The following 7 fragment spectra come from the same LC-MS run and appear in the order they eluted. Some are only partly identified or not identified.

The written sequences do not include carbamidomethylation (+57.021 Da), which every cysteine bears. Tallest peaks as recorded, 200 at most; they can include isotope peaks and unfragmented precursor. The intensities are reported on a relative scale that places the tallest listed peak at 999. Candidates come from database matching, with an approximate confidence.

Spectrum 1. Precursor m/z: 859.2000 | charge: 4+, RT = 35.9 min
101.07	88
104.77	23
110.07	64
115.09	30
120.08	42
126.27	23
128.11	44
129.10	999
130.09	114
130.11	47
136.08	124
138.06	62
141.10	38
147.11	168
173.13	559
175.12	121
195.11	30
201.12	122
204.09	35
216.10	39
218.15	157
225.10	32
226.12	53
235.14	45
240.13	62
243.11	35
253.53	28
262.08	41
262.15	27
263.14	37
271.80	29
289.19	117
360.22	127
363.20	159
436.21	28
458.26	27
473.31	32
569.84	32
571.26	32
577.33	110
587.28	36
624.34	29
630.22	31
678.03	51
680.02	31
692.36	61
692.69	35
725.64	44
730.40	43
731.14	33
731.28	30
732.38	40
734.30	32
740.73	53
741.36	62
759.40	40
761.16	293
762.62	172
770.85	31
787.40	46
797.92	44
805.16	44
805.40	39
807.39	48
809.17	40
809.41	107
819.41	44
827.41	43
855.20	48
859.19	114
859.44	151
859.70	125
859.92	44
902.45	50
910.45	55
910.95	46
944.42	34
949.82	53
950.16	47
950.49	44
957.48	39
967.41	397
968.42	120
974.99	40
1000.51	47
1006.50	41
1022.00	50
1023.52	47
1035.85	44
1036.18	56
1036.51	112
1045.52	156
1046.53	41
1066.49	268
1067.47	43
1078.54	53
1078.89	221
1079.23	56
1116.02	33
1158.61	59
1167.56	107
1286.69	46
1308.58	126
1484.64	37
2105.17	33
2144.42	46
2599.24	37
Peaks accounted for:
y1 +K 147.11
y2 +A 218.15
y3 +A 289.19
y4 +A 360.22
y5 +L 473.31
y7 +EQ 730.40
y9 +WE 1045.52
y10 +L 1158.61
y11 +K 1286.69
y24+++ 949.82
y26+++ +EE 1035.85
y27+++ +K 1078.54
y27++++ 809.17
b2 +TV 201.12
b4 +KE 458.26
b7 +EAE 787.40
b19+++ 759.40
y1-H2O 129.10
y1-NH3 130.09
a2 173.13
prec++++ 859.19
Imm-Q 101.07
Imm-H 110.07
y1-H2O M+1 130.11
y27++++ M+1 809.41
prec++++ M+1 859.44
y26+++ M+1 1036.18
y26+++ M+2 1036.51
Candidates:
1. TVKEEAEKPEREAKEQHQKLWEEQLAAAK (prob. 99%)
Matched intensity: 43%
Backbone bonds with an ion: 14 of 28
Source protein: Glucosidase 2 subunit beta (PRKCSH, P14314)
Residues: 178-206
Protein's organism: Homo sapiens

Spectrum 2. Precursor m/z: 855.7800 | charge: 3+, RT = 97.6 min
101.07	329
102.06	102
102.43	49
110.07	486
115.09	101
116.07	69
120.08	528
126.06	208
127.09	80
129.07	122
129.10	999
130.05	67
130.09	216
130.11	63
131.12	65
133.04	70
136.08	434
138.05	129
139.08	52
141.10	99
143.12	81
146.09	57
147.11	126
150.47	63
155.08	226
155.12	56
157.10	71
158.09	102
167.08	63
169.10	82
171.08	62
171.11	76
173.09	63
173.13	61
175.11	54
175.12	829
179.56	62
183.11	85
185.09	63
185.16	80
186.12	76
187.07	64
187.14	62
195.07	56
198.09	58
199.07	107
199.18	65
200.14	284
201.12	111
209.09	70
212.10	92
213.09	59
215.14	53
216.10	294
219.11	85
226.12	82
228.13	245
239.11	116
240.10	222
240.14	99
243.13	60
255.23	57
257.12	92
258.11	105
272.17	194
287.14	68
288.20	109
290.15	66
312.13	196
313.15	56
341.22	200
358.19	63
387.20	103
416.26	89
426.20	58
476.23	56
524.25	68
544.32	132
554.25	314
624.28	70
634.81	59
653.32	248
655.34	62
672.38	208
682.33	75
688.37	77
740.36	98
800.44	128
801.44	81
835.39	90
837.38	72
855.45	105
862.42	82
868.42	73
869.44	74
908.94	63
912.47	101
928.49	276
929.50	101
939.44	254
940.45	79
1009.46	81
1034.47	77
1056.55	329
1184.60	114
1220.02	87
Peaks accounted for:
y1 +R 175.12
y2 +L 288.20
y3 +Q 416.26
y4 +Q 544.32
y5 +Q 672.38
y6 +Q 800.44
y7 +Q 928.49
y8 +Q 1056.55
y9 +Q 1184.60
b3 +SSH 312.13
b5 +LE 554.25
b6 +V 653.32
b7 +S 740.36
b8 +Q 868.42
b9 +A 939.44
y1-NH3 158.09
b8-NH3++ 426.20
b10-NH3 1009.46
int SQA 287.14
Imm-Q 101.07
Imm-E 102.06
Imm-H 110.07
y6 M+1 801.44
y7 M+1 929.50
b9 M+1 940.45
Candidates:
1. SSHLEVSQASQLLQQQQQQQLR with an M+1 precursor (prob. 90%)
Matched intensity: 34%
Backbone bonds with an ion: 15 of 21
Source protein: Nuclear receptor corepressor 1 (NCOR1, O75376)
Residues: 45-66
Protein's organism: Homo sapiens

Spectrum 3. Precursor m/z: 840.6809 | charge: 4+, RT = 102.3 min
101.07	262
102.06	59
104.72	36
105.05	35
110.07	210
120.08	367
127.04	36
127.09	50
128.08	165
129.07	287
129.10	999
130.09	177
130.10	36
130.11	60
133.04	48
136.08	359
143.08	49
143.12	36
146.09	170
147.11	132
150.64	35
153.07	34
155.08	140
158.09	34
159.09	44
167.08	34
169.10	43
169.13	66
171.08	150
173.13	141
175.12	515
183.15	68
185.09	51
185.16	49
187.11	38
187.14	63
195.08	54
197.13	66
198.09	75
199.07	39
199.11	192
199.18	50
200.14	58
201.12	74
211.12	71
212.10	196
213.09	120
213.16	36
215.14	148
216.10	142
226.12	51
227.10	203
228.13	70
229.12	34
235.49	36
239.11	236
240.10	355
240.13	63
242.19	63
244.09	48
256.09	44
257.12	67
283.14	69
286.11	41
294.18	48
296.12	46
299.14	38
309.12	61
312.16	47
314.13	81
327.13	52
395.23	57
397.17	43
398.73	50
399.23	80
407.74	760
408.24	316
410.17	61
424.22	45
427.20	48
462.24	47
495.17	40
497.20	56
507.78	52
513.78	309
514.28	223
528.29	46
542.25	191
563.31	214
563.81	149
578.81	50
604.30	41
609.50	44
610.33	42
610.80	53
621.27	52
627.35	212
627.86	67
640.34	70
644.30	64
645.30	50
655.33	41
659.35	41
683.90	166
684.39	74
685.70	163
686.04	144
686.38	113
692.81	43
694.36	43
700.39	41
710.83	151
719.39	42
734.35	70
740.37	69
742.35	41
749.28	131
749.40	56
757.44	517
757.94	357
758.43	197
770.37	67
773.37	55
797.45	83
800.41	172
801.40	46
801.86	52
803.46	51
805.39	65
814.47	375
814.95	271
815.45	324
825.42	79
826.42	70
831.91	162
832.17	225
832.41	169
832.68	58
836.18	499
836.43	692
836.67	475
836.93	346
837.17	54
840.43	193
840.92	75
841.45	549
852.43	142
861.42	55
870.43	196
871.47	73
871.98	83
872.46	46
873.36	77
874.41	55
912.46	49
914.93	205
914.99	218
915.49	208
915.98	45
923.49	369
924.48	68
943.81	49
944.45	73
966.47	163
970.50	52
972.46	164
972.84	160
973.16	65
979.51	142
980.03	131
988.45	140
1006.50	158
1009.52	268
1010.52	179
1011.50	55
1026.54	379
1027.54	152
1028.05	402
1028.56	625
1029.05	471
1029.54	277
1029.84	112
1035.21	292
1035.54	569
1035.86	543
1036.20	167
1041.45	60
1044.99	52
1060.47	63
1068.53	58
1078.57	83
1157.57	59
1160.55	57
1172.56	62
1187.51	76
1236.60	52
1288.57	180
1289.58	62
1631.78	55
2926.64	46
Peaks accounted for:
y1 +R 175.12
y8 814.47
y8++ 407.74
y10 +PD 1026.54
y10++ 513.78
y11++ +V 563.31
y12++ +K 627.35
y13++ +L 683.90
y14++ +F 757.44
y15++ +D 814.95
y17++ +SL 914.99
y17+++ 610.33
y19++ +PE 1028.05
y19+++ 685.70
y20++ +T 1078.57
y20+++ 719.39
y29+++ 1035.21
b2 +QQ 257.12
y1-NH3 158.09
y8-NH3 797.45
y8-NH3++ 399.23
y9-NH3 912.46
y10-NH3 1009.52
b2-H2O 239.11
b2-NH3 240.10
b3-NH3 327.13
b4-H2O 427.20
b8-NH3 873.36
b11-NH3 1187.51
b12-NH3 1288.57
b12-H2O++ 644.30
b17-H2O++ 914.93
b18-H2O++ 988.45
b19-H2O++ 1044.99
a1 101.07
prec-H2O++++ 836.18
prec-NH3++++ 836.43
int GA 129.07
int AA 143.08
int VS-H2O 169.10
int VP-CO 169.13
int SL-CO 173.13
int PD-CO 185.09
int VS 187.11
int VP 197.13
int QS-H2O 198.09
int TP 199.11
int SL 201.12
int PD 213.09
int QS 216.10
int PE 227.10
int AGV 228.13
int LK 242.19
int DQ 244.09
int PES-H2O 296.12
int VPD 312.16
int PES 314.13
int PESLD 542.25
Imm-E 102.06
Imm-F 120.08
y8++ M+1 408.24
y10++ M+1 514.28
y11++ M+1 563.81
y12++ M+1 627.86
y19+++ M+1 686.04
y14++ M+1 757.94
y14++ M+2 758.43
y15++ M+1 815.45
prec-NH3++++ M+1 836.67
prec-NH3++++ M+2 836.93
prec-NH3++++ M+3 837.17
y17++ M+1 915.49
y10-NH3 M+1 1010.52
y19++ M+1 1028.56
y19++ M+2 1029.05
y29+++ M+1 1035.54
y29+++ M+2 1035.86
y29+++ M+3 1036.20
b12-NH3 M+1 1289.58
Candidates:
1. QQSTSSDRVSQTPESLDFLKVPDQGAAGVRR (prob. 90%)
Matched intensity: 59%
Backbone bonds with an ion: 12 of 30
Source protein: Unconventional myosin-Ie (MYO1E, Q12965)
Residues: 1000-1030
Protein's organism: Homo sapiens

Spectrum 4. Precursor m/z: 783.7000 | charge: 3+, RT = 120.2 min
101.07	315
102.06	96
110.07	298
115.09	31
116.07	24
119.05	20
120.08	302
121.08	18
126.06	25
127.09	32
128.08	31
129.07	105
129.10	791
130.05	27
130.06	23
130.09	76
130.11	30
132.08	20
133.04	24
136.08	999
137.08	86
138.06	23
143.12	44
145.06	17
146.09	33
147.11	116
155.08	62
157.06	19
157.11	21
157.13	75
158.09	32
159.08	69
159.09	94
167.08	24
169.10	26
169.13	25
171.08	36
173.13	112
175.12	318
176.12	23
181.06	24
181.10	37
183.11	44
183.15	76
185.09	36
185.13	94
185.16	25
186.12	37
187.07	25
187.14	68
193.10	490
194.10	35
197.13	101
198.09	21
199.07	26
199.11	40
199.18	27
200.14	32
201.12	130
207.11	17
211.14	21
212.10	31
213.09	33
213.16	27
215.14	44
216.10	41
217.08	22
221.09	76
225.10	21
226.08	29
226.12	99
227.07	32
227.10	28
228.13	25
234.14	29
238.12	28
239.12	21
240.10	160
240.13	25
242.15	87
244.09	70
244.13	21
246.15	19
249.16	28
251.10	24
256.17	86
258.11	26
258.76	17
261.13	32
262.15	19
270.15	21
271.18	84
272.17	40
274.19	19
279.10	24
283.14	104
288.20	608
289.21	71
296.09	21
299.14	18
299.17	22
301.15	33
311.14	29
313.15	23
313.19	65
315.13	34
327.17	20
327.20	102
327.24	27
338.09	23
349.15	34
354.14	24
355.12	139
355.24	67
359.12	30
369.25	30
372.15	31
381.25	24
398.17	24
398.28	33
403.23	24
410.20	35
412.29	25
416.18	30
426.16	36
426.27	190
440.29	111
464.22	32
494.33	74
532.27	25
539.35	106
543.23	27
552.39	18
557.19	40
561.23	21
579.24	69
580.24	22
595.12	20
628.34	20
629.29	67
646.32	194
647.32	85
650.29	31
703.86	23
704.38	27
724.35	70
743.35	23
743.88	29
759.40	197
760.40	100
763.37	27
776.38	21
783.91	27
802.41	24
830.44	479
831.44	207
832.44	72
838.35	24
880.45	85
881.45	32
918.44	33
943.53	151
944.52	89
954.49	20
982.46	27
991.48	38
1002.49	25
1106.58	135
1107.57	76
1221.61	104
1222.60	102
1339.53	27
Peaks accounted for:
y1 +R 175.12
y2 +L 288.20
y3 +D 403.23
y4 +E 532.27
y5 +N 646.32
y6 +L 759.40
y7 +A 830.44
y8 +I 943.53
y9 +Y 1106.58
y10 +D 1221.61
y12++ +GK 703.86
y1-H2O 157.11
y1-NH3 158.09
y2-NH3 271.18
y5-NH3 629.29
int ALN 299.17
int DGK 301.15
int NED 359.12
int DGKD 416.18
int YDGK 464.22
Imm-Q 101.07
Imm-E 102.06
Imm-Y 136.08
Imm-Y M+1 137.08
y1 M+1 176.12
y2 M+1 289.21
y5 M+1 647.32
y6 M+1 760.40
y7 M+1 831.44
Candidates:
1. (carb)-GYDQSAYDGKDYIALNEDLR (prob. 90%)
Matched intensity: 37%
Backbone bonds with an ion: 11 of 19
Source protein: HLA class I histocompatibility antigen, C alpha chain (HLA-C, P10321)
Residues: 136-155
Protein's organism: Homo sapiens

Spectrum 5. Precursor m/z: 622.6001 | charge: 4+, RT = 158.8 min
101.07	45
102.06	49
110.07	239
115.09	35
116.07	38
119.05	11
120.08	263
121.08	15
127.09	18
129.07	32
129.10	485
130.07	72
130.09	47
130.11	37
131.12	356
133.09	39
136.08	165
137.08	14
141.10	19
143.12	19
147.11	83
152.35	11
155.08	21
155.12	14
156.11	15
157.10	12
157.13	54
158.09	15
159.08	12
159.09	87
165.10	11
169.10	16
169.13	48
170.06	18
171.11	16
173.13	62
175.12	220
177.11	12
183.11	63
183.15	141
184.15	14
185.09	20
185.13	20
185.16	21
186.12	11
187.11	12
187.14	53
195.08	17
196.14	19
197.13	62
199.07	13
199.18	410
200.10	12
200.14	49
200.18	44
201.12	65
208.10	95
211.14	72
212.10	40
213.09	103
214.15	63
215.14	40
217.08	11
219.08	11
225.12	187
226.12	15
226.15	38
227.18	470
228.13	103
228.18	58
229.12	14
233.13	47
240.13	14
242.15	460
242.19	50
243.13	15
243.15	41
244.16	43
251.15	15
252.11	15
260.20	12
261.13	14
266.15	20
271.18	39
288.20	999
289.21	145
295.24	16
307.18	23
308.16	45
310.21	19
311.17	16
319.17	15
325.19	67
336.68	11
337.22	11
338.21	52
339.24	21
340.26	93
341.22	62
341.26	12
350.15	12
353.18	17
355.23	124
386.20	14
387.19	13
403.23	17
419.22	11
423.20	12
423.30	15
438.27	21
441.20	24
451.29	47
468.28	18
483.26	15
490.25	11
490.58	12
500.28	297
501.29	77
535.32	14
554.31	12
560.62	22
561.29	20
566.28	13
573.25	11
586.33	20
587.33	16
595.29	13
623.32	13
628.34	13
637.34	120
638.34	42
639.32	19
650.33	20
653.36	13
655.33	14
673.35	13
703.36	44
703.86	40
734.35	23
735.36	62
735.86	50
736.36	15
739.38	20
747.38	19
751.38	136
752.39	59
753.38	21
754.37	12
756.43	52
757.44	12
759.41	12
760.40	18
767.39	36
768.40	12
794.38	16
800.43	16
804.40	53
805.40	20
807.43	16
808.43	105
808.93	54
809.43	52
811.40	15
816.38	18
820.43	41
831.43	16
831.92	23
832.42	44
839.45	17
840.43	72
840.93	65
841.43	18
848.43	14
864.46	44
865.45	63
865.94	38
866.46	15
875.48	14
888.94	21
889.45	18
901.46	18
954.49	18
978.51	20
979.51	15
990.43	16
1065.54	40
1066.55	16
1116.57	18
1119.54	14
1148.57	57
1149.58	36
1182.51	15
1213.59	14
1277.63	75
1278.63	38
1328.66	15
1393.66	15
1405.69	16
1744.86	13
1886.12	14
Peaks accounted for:
y1 +R 175.12
y2 +I 288.20
y3 +D 403.23
y4 +P 500.28
y5 +H 637.34
y5++ 319.17
y6 +N 751.38
y8 +NI 978.51
y9 +S 1065.54
y12++ +KEM(ox) 735.36
y12+++ 490.58
y14++ +PL 840.43
y14+++ 560.62
b2 +LQ 242.15
b3 +L 355.23
y1-NH3 158.09
y2-NH3 271.18
y3-NH3 386.20
y4-NH3 483.26
y6-NH3 734.35
y10-CH4SO 1148.57
y12-CH4SO++ 703.36
y14-CH4SO++ 808.43
y14-H2O++ 831.43
y14-NH3++ 831.92
y15-NH3++ 888.94
b2-NH3 225.12
b3-H2O 337.22
b3-NH3 338.21
b4-NH3 451.29
a2 214.15
int LNP 325.19
int PLK 339.24
int LLL 340.26
int LLN 341.22
int HPD 350.15
int LLNP 438.27
int PLKE 468.28
Imm-Q 101.07
Imm-E 102.06
Imm-H 110.07
b2-NH3 M+1 226.12
b2 M+1 243.15
y2 M+1 289.21
y4 M+1 501.29
y5 M+1 638.34
y12-CH4SO++ M+1 703.86
y12++ M+1 735.86
y12++ M+2 736.36
y6 M+1 752.39
y14-CH4SO++ M+1 808.93
y14-CH4SO++ M+2 809.43
y14-NH3++ M+1 832.42
y8 M+1 979.51
y9 M+1 1066.55
y10-CH4SO M+1 1149.58
Candidates:
1. LQLLLLNPLKEM(ox)SNINHPDIR (prob. 99%)
Matched intensity: 44%
Backbone bonds with an ion: 12 of 20
Source protein: Protein MON2 homolog (MON2, Q7Z3U7)
Residues: 861-881
Protein's organism: Homo sapiens

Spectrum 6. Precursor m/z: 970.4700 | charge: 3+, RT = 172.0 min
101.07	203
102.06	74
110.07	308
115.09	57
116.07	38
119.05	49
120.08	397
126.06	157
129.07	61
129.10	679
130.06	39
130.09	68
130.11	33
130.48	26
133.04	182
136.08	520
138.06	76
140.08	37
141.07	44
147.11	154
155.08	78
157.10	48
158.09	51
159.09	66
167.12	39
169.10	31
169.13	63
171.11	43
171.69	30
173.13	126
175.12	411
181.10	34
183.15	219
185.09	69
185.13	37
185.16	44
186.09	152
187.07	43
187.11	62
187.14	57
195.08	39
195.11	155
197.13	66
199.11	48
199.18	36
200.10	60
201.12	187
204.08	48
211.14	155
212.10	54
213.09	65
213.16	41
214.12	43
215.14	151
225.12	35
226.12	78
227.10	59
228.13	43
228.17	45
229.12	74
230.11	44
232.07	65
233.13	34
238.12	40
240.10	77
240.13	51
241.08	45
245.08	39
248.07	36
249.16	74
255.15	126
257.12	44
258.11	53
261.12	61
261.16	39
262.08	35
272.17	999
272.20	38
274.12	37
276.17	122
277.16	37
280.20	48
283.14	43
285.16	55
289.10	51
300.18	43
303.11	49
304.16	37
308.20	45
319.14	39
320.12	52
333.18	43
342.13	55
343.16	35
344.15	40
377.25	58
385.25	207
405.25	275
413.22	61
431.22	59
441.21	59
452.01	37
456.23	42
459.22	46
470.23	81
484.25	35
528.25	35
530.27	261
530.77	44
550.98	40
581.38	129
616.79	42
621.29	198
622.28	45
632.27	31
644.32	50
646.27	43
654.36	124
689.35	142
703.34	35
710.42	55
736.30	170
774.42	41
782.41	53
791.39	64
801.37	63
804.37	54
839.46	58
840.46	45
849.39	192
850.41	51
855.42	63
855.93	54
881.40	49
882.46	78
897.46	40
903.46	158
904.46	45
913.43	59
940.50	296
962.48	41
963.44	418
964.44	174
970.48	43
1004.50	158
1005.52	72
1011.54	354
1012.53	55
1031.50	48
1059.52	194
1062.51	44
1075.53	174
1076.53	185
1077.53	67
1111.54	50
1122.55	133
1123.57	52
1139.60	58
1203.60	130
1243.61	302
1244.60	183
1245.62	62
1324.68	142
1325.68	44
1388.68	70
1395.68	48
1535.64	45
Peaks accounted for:
y1 +R 175.12
y2 +P 272.17
y3 +L 385.25
y6 +EM(ox)L 774.42
y7 +E 903.46
y8 +T 1004.50
y9 +A 1075.53
y10 +Q 1203.60
y12 +GQ 1388.68
y18++ 1031.50
b2 +KV 228.17
b5 +CAA 530.27
b6 +N 644.32
b7 +F 791.39
b9 +GD 963.44
b10 +I 1076.53
y1-NH3 158.09
y2-NH3 255.15
y5-CH4SO 581.38
y6-CH4SO 710.42
y7-CH4SO 839.46
y9-CH4SO 1011.54
y10-CH4SO 1139.60
y12-CH4SO 1324.68
b2-NH3 211.14
b3-NH3++ 186.09
b5-NH3++ 257.12
int VGQ 285.16
int CAA 303.11
int FGD 320.12
int VGQQ 413.22
Imm-Q 101.07
Imm-E 102.06
Imm-F 120.08
Imm-C(cam) 133.04
y7 M+1 904.46
b9 M+1 964.44
b10 M+1 1077.53
y12-CH4SO M+1 1325.68
Candidates:
1. KVCAANFGDICSVVGQQATEEM(ox)LLPR (prob. 99%)
Matched intensity: 38%
Backbone bonds with an ion: 16 of 25
Source protein: Serine/threonine-protein phosphatase 4 regulatory subunit 1 (PPP4R1, Q8TF05)
Residues: 231-256
Protein's organism: Homo sapiens

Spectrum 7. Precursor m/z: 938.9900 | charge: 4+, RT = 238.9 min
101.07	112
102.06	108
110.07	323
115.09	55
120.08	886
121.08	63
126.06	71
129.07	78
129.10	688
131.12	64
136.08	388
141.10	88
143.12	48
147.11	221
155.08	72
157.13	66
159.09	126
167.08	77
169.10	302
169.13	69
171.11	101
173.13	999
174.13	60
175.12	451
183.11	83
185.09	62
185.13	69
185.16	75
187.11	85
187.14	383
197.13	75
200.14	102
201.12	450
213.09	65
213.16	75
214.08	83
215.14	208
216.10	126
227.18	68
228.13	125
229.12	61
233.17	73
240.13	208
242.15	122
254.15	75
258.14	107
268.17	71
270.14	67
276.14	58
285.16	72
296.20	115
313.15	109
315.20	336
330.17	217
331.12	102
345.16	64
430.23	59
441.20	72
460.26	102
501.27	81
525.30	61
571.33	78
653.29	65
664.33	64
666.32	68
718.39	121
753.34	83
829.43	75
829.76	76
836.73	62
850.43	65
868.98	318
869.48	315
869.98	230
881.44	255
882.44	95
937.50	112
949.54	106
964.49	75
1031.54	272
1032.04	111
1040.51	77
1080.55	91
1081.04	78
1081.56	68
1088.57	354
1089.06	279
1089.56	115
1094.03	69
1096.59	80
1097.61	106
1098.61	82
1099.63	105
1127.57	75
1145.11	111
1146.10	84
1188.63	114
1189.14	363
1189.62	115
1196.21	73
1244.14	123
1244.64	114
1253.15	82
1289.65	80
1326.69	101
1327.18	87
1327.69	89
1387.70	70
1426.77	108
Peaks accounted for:
y1 +R 175.12
y3 +ER 460.26
y14++ 868.98
y17++ +GMH 1031.54
y18++ +N 1088.57
y19++ +I 1145.11
y20++ +S 1188.63
y21++ +Q(deam) 1253.15
y22++ +F 1326.69
b2 +SI 201.12
y21-H2O++ 1244.14
b2-H2O 183.11
a2 173.13
int SAV-H2O 240.13
int SAV 258.14
int ING 285.16
int Q(deam)SI 330.17
int TND 331.12
Imm-Q 101.07
Imm-E 102.06
Imm-H 110.07
Imm-F 120.08
Imm-F M+1 121.08
a2 M+1 174.13
y14++ M+1 869.48
y14++ M+2 869.98
y17++ M+1 1032.04
y21-H2O++ M+1 1244.64
y22++ M+1 1327.18
Candidates:
1. SITNDSAVLSLFQ(deam)SINGMHPQLLELLNQLDERR (prob. 75%)
2. SITNDSAVLSLFQSINGMHPQLLELLNQLDERR with an M+1 precursor (prob. 10%)
3. none of these (prob. 15%)
Source protein: Hepatocyte growth factor-regulated tyrosine kinase substrate (HGS, O14964)
Residues: 432-464
Protein's organism: Homo sapiens

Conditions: The sample derives from Homo sapiens. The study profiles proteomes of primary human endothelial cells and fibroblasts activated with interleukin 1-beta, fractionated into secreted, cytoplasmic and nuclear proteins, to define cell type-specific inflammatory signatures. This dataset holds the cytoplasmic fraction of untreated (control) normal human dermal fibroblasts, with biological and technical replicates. Experimental condition: material: primary fibroblasts; treatment: untreated control; extract: cytoplasmic fraction; method: LC-MS/MS data-dependent, Q Exactive, label-free. Proteins were cut into peptides with trypsin. Ion dissociation was performed by HCD.